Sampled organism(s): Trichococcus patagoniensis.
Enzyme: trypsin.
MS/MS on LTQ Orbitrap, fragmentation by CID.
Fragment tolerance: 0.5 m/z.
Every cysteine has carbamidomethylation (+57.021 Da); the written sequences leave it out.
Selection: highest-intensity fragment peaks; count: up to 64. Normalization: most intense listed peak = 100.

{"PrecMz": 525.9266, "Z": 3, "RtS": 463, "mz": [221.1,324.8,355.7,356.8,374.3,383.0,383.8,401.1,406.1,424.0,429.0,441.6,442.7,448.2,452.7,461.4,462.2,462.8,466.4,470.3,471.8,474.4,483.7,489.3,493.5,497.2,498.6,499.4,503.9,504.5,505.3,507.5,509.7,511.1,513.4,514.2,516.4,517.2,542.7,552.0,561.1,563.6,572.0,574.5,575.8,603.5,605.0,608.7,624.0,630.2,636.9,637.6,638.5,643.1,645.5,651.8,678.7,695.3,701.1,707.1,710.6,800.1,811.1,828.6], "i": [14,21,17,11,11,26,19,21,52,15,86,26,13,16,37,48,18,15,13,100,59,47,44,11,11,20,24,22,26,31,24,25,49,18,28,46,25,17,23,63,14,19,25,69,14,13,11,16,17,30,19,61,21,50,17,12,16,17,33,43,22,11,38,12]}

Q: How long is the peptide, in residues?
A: 14 residues long.

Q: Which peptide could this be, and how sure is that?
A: YGAHGTSHKYVAER, 99%

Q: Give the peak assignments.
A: y4 (474.4) | y10(2+) (574.5) | y11(2+) (643.1) | y12(3+) (452.7) | y13(2+) (707.1) | y13(3+) (471.8) | b2 (221.1) | b8 (811.1) | b8(2+) (406.1) | b9(2+) (470.3) | b10(2+) (552.0) | b12(2+) (636.9) | b4 or y11(3+) (429.0)

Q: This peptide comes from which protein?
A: Acetate kinase (ackA, A0A2T5IR71), residues 176 to 189.